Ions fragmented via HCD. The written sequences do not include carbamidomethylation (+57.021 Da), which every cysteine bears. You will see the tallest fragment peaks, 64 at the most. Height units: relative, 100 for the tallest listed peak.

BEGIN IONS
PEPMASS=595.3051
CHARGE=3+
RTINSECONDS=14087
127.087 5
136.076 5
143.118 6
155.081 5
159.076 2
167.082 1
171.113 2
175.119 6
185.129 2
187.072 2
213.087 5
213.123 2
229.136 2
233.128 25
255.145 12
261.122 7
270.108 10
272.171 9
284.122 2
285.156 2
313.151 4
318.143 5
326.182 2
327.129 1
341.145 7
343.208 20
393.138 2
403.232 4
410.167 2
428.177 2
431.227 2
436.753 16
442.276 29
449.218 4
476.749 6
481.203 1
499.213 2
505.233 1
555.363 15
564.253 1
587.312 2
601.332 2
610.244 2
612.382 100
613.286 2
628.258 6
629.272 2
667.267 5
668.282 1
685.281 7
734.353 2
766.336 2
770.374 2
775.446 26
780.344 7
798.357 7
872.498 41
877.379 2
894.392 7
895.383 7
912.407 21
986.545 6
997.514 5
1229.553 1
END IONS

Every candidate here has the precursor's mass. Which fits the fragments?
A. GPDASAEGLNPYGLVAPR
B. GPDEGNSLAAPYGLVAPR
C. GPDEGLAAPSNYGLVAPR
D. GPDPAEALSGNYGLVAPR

The answer is A.

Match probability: 99%
Explained peaks: 127.09 [a2], 136.08 [imm Y], 143.12 [internal-GL-CO], 155.08 [b2], 159.08 [internal-AS], 171.11 [internal-GL], 175.12 [y1], 187.07 [internal-DA], 213.09 [internal-PD], 233.13 [internal-PY-CO], 255.15 [y2-NH3], 261.12 [internal-PY], 270.11 [b3], 272.17 [y2], 284.12 [internal-PDA], 285.16 [internal-GLN], 313.15 [a4], 318.14 [internal-PYG], 326.18 [y3-NH3], 341.15 [b4], 343.21 [y3], 410.17 [b5-H2O], 428.18 [b5], 431.23 [internal-PYGL], 436.75 [y8++], 442.28 [y4], 481.20 [b6-H2O], 499.21 [b6], 555.36 [y5], 601.33 [internal-PYGLVA], 610.24 [b7-H2O], 612.38 [y6], 628.26 [b7], 667.27 [b8-H2O], 685.28 [b8], 775.45 [y7], 780.34 [b9-H2O], 798.36 [b9], 872.50 [y8], 894.39 [b10-H2O], 895.38 [b10-NH3], 912.41 [b10], 986.55 [y9], 1229.55 [b13]